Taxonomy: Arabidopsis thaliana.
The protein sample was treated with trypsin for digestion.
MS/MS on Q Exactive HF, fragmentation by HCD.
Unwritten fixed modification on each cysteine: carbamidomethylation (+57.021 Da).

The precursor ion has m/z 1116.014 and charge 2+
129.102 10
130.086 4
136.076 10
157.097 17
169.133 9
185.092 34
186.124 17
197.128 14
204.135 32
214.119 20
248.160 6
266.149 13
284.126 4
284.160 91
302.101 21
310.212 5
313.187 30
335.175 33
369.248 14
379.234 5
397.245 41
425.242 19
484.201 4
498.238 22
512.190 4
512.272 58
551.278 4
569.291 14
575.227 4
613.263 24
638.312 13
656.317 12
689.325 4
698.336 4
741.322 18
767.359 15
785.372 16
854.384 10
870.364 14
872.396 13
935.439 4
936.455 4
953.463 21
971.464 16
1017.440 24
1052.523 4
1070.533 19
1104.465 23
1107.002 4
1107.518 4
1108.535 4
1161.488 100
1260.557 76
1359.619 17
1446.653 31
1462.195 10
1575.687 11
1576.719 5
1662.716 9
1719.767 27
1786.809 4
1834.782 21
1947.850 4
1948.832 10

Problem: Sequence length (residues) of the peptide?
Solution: Number of residues: 21.

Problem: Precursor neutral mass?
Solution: Result 2230.013 Da; calc: (m/z − 1.00728) × 2.

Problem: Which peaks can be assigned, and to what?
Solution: 204.135 y2+, 335.175 y3+, 498.238 y4+, 613.263 y5+, 741.322 y6+, 870.364 y7+, 1017.440 y8+, 1104.465 y9+, 1161.488 y10+, 1260.557 y11+, 1359.619 y12+, 1446.653 y13+, 1575.687 y14+, 1662.716 y15+, 1719.767 y16+, 1834.782 y17+, 1947.850 y18+, 185.092 b2+, 284.160 b3+, 397.245 b4+, 512.272 b5+, 569.291 b6+, 656.317 b7+, 785.372 b8+, 872.396 b9+, 971.464 b10+, 1070.533 b11+, 129.102 y1-H2O+, 130.086 y1-NH3+, 186.124 y2-H2O+, 266.149 b3-H2O+, 379.234 b4-H2O+, 551.278 b6-H2O+, 638.312 b7-H2O+, 767.359 b8-H2O+, 854.384 b9-H2O+, 953.463 b10-H2O+, 1052.523 b11-H2O+, 157.097 a2+, 369.248 a4+, 1107.002 parent-H2O++, 169.133 int(PV-CO), 197.128 int(PV), 310.212 int(PVL), 425.242 int(PVLD), 136.076 Imm-Y

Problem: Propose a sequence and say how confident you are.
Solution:
  SPVLDGSESVVGSFEQDYMGK: confident

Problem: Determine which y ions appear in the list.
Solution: y2, y3, y4, y5, y6, y7, y8, y9, y10, y11, y12, y13, y14, y15, y16, y17 and y18.